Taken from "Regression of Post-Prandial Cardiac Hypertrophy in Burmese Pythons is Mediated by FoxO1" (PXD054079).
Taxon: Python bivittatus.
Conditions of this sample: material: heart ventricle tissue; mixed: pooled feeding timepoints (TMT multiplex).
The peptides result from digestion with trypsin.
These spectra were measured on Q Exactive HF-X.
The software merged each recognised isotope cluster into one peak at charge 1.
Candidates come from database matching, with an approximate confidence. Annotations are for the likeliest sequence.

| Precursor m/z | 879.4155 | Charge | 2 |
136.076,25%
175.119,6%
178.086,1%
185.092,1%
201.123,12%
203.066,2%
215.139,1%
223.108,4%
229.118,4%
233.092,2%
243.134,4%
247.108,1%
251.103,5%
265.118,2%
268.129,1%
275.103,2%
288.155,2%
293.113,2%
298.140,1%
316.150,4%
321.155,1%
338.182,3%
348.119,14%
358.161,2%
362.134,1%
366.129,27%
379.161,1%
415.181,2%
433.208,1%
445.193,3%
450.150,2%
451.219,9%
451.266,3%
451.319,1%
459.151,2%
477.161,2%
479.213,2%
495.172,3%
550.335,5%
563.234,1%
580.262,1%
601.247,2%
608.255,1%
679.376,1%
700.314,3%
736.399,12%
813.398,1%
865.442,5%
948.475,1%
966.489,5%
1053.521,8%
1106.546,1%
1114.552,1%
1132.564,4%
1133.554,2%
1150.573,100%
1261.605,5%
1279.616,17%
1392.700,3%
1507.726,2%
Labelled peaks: y1 +R (175.119), y2 +Y (338.182), y3 +I (451.266), y4 +V (550.335), y5 +E (679.376), y6 +G (736.399), y7 +E (865.442), y8 +T (966.489), y9 +S (1053.521), y10 +P (1150.573), y11 +E (1279.616), y12 +I (1392.700), y13 +D (1507.726), b2 +YS (251.103), b3 +D (366.129), b4 +I (479.213), b5 +E (608.255), y2-NH3 (321.155), y8-H2O (948.475), y10-H2O (1132.564), y10-NH3 (1133.554), y11-H2O (1261.605), b2-H2O (233.092), b3-H2O (348.119), a2 (223.108), a4 (451.219), a5 (580.262), int. PS (185.092), int. DI-CO (201.123), int. SD (203.066), int. IE-CO (215.139), int. DI (229.118), int. IE (243.134), int. SDI-H2O (298.140), int. SDI (316.150), int. DIE (358.161), int. EPST (415.181), int. SDIE (445.193), int. PSTEGE (601.247), imm. Y (136.076)
Suggested sequence: YSDIEPSTEGEVIYR
Probability: 99%
Molecular formula: C77H116N18O29 | Theoretical neutral mass: 1756.8156 Da | Mass error: +0.5 ppm | Matched intensity: 91% | Protein match: Laminin subunit beta-1 isoform X1 (LAMB1, A0A9F2N2G9) | Location: 193-207